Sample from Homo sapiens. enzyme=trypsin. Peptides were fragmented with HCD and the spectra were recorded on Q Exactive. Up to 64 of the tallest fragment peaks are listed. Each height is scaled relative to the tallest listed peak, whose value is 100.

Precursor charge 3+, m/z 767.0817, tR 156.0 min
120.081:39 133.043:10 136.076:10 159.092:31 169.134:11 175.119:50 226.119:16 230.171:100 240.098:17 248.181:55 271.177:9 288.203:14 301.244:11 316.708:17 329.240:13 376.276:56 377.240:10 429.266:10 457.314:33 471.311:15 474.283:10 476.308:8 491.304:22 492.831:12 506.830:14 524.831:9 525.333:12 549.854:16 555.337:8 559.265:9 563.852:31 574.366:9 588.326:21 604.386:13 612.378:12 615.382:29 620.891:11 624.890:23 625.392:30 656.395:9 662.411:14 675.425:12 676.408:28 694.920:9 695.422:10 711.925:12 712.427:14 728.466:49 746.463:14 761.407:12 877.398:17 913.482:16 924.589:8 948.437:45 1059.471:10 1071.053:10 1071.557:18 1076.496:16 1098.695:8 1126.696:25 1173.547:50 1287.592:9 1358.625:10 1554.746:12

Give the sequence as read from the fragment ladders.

The precursor ion at m/z 767.0817 carries charge 3+, so its neutral mass is 2298.223 Da.

Stepping through the y ions from the C-terminus, beginning from water plus a proton (19.018):
y1 175.119: +156.101 = R
y2 288.203: +113.084 = L/I
y3 474.283: +186.080 = W
y4 588.326: +114.043 = N
y6 877.398: +289.072 = tentatively C(+57.02) + E, order unknown
y7 948.437: +71.039 = A
y8 1076.496: +128.059 = Q
y9 1173.547: +97.051 = P
y10 1287.592: +114.045 = N
y11 1358.625: +71.033 = A
y13 1554.746: +196.121 = tentatively P + V, order unknown
From the last y ion to the whole peptide (MH+): 744.48 = a gap, left open

b series, N-terminal end first, starting from the mass of a proton (1.007):
b1 377.240: +376.233 = F with the terminal +229.16
b2 476.308: +99.068 = V
b ion 1126.696: +650.388 = a gap, left open

b 476.308 plus y 1554.746 differs from the neutral mass plus two protons by 269.18 = tentatively L/I + R, order unknown

These steps get as far as (tmt)-FV[269.18 Da][196.121 Da]ANPQA[289.072 Da]NWLR, leaving the gaps open. L = Leu or Ile.

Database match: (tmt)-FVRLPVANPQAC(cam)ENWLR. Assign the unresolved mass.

RL weighs 269.185, for the gap of 269.18.
PV weighs 196.121, for the gap of 196.121.
C(cam)E weighs 289.073, for the gap of 289.072.
Calculated mass 2298.226 Da; observed 2298.223 Da.

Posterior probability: 99%
Labelled peaks:
- y1, 175.119
- y2, 288.203
- y3, 474.283
- y4, 588.326
- y6, 877.398
- y7, 948.437
- y8, 1076.496
- y9, 1173.547
- y10, 1287.592
- y11, 1358.625
- y13, 1554.746
- b1, 377.240
- b2, 476.308
- b3^2+, 316.708
- b6^2+, 471.311
- b7^2+, 506.830
- b8, 1126.696
- b8^2+, 563.852
- b9^2+, 612.378
- b10^2+, 676.408
- b11^2+, 711.925
- b14^2+, 913.482
- y2-NH3, 271.177
- y8-NH3, 1059.471
- b3-NH3, 615.382
- b4-NH3, 728.466
- b6-NH3, 924.589
- b8-NH3^2+, 555.337
- a8, 1098.695
- precursor-NH3^3+, 761.407
- PQ internal, 226.119
- imm F, 120.081
- imm C(cam), 133.043
- imm W, 159.092
- whole tag, 230.171
- b11^2+ M+1, 712.427